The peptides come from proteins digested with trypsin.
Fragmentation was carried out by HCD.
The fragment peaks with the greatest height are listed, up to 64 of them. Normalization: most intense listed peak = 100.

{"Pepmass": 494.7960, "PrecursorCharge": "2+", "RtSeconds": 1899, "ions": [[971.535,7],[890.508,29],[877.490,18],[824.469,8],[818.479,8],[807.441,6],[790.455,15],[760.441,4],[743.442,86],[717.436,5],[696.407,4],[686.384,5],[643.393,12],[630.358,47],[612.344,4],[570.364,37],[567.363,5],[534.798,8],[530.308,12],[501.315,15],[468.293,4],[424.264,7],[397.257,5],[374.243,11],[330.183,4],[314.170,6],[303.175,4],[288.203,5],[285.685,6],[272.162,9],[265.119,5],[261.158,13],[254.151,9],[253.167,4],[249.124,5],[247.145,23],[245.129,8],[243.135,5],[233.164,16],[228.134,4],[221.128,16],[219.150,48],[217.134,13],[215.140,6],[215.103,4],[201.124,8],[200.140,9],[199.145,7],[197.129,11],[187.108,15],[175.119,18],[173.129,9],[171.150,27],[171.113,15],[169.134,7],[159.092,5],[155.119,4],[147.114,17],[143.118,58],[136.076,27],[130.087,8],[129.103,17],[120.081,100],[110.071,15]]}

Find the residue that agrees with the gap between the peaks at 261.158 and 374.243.
Gap: 113.085 | Match: leucine or isoleucine (L/I) | Residue mass: 113.084

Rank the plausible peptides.
* GITFPVINK (firm, 99%)

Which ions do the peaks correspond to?
y1 +K at 147.114, y2 +N at 261.158, y3 +I at 374.243, y5 +PV at 570.364, y5 2+ at 285.685, y6 +F at 717.436, y7 +T at 818.479, b2 +GI at 171.113, b3 +T at 272.162, y1-H2O at 129.103, y1-NH3 at 130.087, b3-H2O at 254.151, b8-H2O at 824.469, a2 at 143.118, imm(F) at 120.081